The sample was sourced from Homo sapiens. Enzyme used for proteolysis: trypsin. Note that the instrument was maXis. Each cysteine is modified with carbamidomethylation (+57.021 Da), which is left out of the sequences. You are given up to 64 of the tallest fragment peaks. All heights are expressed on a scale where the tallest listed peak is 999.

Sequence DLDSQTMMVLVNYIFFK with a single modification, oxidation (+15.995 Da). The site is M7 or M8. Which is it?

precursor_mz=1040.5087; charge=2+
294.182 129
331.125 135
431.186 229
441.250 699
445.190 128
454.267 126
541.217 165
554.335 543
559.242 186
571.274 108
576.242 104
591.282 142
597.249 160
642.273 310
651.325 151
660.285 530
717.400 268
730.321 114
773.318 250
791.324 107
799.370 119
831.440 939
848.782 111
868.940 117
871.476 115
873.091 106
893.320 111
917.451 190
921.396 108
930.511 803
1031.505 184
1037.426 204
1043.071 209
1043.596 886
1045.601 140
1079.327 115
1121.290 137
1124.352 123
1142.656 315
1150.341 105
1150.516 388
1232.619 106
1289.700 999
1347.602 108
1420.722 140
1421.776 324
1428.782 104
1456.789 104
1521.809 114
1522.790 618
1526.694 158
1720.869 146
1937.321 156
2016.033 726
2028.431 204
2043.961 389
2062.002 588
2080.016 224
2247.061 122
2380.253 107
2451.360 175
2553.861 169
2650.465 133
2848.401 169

Putting the modification on M8 matches b7 at 791.324 and y10 at 1289.700; putting it on M7 does not. It sits on M8: DLDSQTMM(ox)VLVNYIFFK.

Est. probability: 99%
Explained peaks: {"y2": 294.182, "int. DSQ": 331.125, "y3": 441.250, "y4": 554.335, "b5": 559.242, "b6-H2O": 642.273, "b6": 660.285, "y5": 717.400, "b7-H2O": 773.318, "b7": 791.324, "y6": 831.440, "y14 2+": 868.940, "y15-H2O 2+": 917.451, "y7": 930.511, "prec-H2O 2+": 1031.505, "b9": 1037.426, "y8": 1043.596, "y9": 1142.656, "b10": 1150.516, "y10": 1289.700, "y11": 1420.722, "b13": 1526.694, "prec": 2080.016}